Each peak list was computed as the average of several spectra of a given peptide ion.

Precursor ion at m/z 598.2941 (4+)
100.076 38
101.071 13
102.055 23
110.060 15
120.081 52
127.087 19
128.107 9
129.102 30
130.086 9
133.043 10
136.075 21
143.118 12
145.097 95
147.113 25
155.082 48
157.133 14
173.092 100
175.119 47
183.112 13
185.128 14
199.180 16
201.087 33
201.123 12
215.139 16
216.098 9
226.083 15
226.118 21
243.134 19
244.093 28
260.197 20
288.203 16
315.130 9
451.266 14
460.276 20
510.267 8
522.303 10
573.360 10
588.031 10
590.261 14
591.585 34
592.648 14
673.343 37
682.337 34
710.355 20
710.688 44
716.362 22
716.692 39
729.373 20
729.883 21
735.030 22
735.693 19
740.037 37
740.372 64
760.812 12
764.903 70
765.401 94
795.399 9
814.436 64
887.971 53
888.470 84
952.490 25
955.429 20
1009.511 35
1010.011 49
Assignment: TAAENEFVTLKKDVDSAYM[Oxidation]NK (prob. 90%)
PTMs: oxidation on M19
Calculated monoisotopic mass: 2389.1471 Da
Bonds covered: 9 of 20
Source protein: Keratin, type II cytoskeletal 3 (KRT3, P12035)
Position in protein: 298-318
Residues the ladder does not order: T1-A2, T9-M19
Peak labels:
173.092  b2
145.097  a2
765.401  b14-NH3²⁺
888.470  y15²⁺ 13C
764.903  y13²⁺
740.372  y19³⁺ 13C
814.436  y14²⁺
887.971  y15²⁺
120.081  Imm-F
1010.011  y17²⁺ 13C
155.082  b2-H2O
710.688  b19³⁺
716.692  y18³⁺ 13C
673.343  y17³⁺
740.037  y19³⁺
1009.511  y17²⁺
201.087  int. AE
129.102  y1-H2O
244.093  int. EN
147.113  y1
952.490  y16²⁺
102.055  Imm-E
716.362  y18³⁺
136.075  Imm-Y
226.118  b3-H2O
215.139  int. TL
226.083  int. EN-H2O
183.112  int. VT-H2O
201.123  int. VT
315.130  int. AEN
216.098  int. EN-CO
130.086  y1-NH3
510.267  y13³⁺

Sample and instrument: The sample was prepared from Homo sapiens. Fragmentation was done with HCD.